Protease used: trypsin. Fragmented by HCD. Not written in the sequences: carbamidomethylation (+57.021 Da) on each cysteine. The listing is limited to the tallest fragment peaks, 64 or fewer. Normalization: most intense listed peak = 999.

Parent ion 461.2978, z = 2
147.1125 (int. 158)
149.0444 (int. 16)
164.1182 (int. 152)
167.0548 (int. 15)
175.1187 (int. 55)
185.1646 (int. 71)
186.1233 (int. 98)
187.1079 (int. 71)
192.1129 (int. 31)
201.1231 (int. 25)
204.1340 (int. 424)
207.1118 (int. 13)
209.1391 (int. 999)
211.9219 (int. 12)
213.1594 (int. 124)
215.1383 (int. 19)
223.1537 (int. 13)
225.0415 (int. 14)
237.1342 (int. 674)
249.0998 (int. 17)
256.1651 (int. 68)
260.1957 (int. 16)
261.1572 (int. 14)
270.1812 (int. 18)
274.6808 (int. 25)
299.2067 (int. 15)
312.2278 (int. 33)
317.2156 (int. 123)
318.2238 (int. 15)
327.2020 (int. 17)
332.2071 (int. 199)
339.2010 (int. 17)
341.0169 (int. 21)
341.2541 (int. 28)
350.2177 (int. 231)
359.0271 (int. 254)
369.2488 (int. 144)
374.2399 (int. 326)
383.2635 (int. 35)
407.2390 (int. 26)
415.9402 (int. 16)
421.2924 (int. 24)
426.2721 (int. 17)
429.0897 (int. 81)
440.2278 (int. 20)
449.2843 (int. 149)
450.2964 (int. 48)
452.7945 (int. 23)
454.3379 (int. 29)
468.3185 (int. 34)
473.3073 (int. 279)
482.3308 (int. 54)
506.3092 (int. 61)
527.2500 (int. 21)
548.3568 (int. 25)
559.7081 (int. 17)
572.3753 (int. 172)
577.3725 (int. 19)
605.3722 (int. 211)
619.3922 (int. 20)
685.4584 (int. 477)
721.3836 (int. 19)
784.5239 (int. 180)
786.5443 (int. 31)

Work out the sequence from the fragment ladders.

Precursor m/z = 461.2978, charge = 2+, neutral mass = 920.581 Da.

From a start of water plus a proton (19.018), the y ions read from the C-terminal end:
y1 147.1125: +128.0947 = K
y2 204.1340: +57.0215 = G
y3 317.2156: +113.0816 = L/I
y4 374.2399: +57.0243 = G
y5 473.3073: +99.0674 = V
y6 572.3753: +99.0680 = V
y7 685.4584: +113.0831 = L/I
y8 784.5239: +99.0655 = V
Step from the final y ion to the whole peptide (MH+): 137.06 = H

Series: b; read from: N-terminus; start: a proton (1.007):
b2 237.1342: +236.1269 = a gap that fits H + V (order open)
b3 350.2177: +113.0835 = L/I
b4 449.2843: +99.0666 = V
b5 548.3568: +99.0725 = V
b6 605.3722: +57.0154 = G
How far from the last b ion to MH+ minus water? 298.21 = residues not identified by this step

The match is HVIVVGLGK (calculated mass 920.581 Da). These steps cannot tell L from I.

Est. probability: 0.99
Identified fragments:
147.1125: y1
185.1646: int(VI-CO)
186.1233: y2-H2O
187.1079: y2-NH3
204.1340: y2
209.1391: a2
213.1594: int(VI)
237.1342: b2
256.1651: int(VVG)
270.1812: int(VGL)
274.6808: b5++
299.2067: y3-H2O
312.2278: int(VIV)
317.2156: y3
327.2020: int(VGLG)
332.2071: b3-H2O
350.2177: b3
369.2488: int(IVVG)
374.2399: y4
421.2924: a4
449.2843: b4
473.3073: y5
548.3568: b5
572.3753: y6
605.3722: b6
685.4584: y7
784.5239: y8